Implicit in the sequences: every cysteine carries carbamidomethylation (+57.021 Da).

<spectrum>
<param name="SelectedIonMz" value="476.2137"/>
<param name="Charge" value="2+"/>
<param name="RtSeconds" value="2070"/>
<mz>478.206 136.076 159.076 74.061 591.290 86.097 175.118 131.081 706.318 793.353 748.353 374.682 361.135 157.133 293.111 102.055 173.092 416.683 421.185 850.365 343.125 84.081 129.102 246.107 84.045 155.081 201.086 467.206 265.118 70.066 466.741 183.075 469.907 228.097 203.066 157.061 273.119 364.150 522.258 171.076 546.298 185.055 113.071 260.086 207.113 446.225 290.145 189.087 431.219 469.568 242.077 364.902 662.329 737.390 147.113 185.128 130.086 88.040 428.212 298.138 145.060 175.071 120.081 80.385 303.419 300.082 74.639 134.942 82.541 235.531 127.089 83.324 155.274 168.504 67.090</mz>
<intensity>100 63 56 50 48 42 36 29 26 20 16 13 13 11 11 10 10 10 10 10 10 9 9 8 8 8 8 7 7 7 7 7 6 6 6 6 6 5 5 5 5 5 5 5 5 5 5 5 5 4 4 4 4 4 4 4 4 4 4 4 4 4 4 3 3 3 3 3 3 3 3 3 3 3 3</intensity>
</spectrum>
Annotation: y1 = 175.12 | y2 = 290.15 | y3 = 421.19 | y4 = 478.21 | y5 = 591.29 | y6 = 706.32 | y7 = 793.35 | y8 = 850.37 | b2 = 159.08 | b3 = 246.11 | b4 = 361.14 | y2-NH3 = 273.12 | y8-H2O^2+ = 416.68 | b3-H2O = 228.10 | b4-H2O = 343.13 | a1 = 74.06 | a2 = 131.08 | precursor-H2O^2+ = 467.21 | int(GS) = 145.06 | int(SD-CO) = 175.07 | int(SD-H2O) = 185.06 | int(SD) = 203.07 | int(GSD-H2O) = 242.08 | int(GSD) = 260.09 | imm(L/I) = 86.10 | imm(D) = 88.04
Likeliest peptide: TGSDLGMDR
Reliability: 99%
Competing matches: n/a
Modifications: none
Molecular formula: C36H62N12O16S
Monoisotopic mass: 950.4127 Da
Mass error: +0.1 ppm
Bonds covered: 8 of 8
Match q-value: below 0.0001
Protein match: Uridylate kinase (pyrH, A0ABM5LWD0)
Organism: Bacillus atrophaeus

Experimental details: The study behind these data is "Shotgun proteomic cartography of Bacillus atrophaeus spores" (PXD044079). The sample comes from Bacillus atrophaeus ATCC 9372. Digestion of the proteins employed trypsin. These spectra were measured on Q Exactive HF.